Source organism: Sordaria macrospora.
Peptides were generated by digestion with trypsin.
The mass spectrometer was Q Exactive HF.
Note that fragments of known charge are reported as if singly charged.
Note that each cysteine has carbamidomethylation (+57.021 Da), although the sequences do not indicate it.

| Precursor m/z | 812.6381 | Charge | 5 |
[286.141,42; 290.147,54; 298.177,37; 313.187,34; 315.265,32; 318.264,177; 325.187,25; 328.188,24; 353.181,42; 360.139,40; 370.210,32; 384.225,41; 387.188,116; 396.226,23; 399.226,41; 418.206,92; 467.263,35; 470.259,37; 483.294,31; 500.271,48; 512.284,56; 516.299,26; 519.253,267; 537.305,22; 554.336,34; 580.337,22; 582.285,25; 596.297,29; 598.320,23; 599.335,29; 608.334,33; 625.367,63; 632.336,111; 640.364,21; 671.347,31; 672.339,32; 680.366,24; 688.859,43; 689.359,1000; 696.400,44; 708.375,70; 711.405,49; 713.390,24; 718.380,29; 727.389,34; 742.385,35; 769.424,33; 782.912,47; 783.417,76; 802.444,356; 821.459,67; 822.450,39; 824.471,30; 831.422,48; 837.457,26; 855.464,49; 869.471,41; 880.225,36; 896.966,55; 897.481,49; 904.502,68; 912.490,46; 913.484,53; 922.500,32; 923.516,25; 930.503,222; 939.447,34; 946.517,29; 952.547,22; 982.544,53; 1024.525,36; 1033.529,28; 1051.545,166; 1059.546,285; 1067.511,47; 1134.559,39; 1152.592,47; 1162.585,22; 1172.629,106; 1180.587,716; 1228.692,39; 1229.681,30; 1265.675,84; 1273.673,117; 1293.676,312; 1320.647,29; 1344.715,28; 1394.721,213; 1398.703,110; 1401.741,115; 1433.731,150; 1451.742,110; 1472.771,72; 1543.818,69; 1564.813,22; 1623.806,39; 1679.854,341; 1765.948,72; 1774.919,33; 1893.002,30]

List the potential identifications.
IQVEHTITEEITGIDIVAAQIQIAAGATLEQLGLTQDR (firm, 99%)

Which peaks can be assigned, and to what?
int(GID) 286.141 | y2 290.147 | int(AQI) 313.187 | int(DIV) 328.188 | int(TEE) 360.139 | int(QIQ) 370.210 | int(AAQI) 384.225 | int(TGID) 387.188 | int(GIDI) 399.226 | y3 418.206 | b4 470.259 | int(QIQI) 483.294 | y4 519.253 | b10-NH3(2+) 582.285 | y5 632.336 | y6-H2O 671.347 | y6-NH3 672.339 | b12-H2O(2+) 688.859 | y6 689.359 | b6 708.375 | b14(2+) 782.912 | b14(2+) iso1 783.417 | y7 802.444 | b7 821.459 | b15-H2O(2+) 831.422 | b16(2+) 896.966 | b8-H2O 904.502 | y8-H2O 912.490 | y8-NH3 913.484 | b8 922.500 | y8 930.503 | b17(2+) 946.517 | b9-H2O 1033.529 | b9 1051.545 | y9 1059.546 | a10 1152.592 | b10-H2O 1162.585 | y10 1172.629 | b10 1180.587 | a11 1265.675 | y11 1273.673 | b11 1293.676 | y12 1344.715 | b12 1394.721 | y13 1401.741 | b13-H2O 1433.731 | b13 1451.742 | y14 1472.771 | y15 1543.818 | b14 1564.813 | b15 1679.854 | b16-H2O 1774.919

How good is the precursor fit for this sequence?
We calculate m/z 812.6380, so the error is +0.1 ppm.

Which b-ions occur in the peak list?
b4, b6, b7, b8, b9, b10, b11, b12, b13, b14, b15, b16 and b17.